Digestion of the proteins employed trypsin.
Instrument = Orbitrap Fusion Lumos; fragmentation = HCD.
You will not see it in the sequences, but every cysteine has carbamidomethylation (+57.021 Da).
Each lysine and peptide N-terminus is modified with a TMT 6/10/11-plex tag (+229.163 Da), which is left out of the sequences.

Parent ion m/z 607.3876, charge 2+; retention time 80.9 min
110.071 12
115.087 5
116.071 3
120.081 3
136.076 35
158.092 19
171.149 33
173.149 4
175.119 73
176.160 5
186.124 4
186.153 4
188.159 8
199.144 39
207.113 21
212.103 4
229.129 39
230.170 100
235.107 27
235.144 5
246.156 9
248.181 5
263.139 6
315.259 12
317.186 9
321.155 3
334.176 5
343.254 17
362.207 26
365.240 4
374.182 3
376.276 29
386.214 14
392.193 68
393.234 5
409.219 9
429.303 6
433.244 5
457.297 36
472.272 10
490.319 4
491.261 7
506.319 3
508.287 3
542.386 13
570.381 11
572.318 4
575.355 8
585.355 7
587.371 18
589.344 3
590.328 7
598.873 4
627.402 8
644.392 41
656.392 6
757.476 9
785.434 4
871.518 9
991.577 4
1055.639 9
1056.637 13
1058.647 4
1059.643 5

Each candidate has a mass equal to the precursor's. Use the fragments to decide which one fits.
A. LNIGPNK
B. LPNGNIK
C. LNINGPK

A; LNIGPNK. Matching the b and y ions to the spectrum gives 10 for A, 3 for B and 7 for C.

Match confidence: firm
Peak identities: intact tag 230.170 | a1 315.259 | b1 343.254 | y1 376.276 | a2 429.303 | b2 457.297 | y2 490.319 | a3 542.386 | b3 570.381 | y3 587.371 | precursor-NH3++ 598.873 | b4 627.402 | y4 644.392 | y5 757.476 | y6 871.518